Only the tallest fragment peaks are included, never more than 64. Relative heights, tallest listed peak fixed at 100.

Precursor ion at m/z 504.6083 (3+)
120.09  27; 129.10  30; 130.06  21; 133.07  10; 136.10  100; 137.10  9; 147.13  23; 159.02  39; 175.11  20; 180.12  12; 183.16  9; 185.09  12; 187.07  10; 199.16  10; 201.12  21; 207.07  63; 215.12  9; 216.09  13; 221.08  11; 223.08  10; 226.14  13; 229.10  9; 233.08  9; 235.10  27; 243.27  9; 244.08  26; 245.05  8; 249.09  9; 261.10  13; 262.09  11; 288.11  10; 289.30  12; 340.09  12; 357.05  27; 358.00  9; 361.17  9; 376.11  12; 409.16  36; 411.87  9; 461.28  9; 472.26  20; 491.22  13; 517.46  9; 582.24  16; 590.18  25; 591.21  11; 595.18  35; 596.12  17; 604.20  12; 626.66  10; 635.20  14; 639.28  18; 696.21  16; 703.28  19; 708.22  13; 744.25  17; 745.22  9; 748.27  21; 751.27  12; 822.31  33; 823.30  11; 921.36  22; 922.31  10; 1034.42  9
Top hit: AYNELVAFKDTIK - 0.99
Formula: C70H110N16O21
Mass error: -0.0 ppm
Intensity explained: 41%
Backbone bonds with an ion: 10 of 12
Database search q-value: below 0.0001
From protein: Chaperonin containing TCP1 subunit 6 (CCT6, Q9VXQ5)
Position in protein: 420-432
Measured neutral mass: 1510.803 Da
Interpreted peaks: immonium F at 120.09, y1-H2O at 129.10, immonium Y at 136.10, y1 at 147.13, a2 at 207.07, b2 at 235.10, y3 at 361.17, y6++ at 376.11, y7++ at 411.87, y8++ at 461.28, y10++ at 582.24, y5 at 604.20, b11++ at 626.66, y11++ at 639.28, y6 at 751.27, y7 at 822.31, y7 isotope at 823.30, y8 at 921.36, y8 isotope at 922.31, y9 at 1034.42

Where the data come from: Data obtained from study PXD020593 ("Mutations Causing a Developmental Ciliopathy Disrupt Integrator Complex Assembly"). Organisms in this study: Drosophila melanogaster and Homo sapiens. Experimental condition: strain: S2. enzyme=trypsin. Data were collected on Orbitrap Fusion. Fragment masses are of low resolution, good to about 0.5 m/z.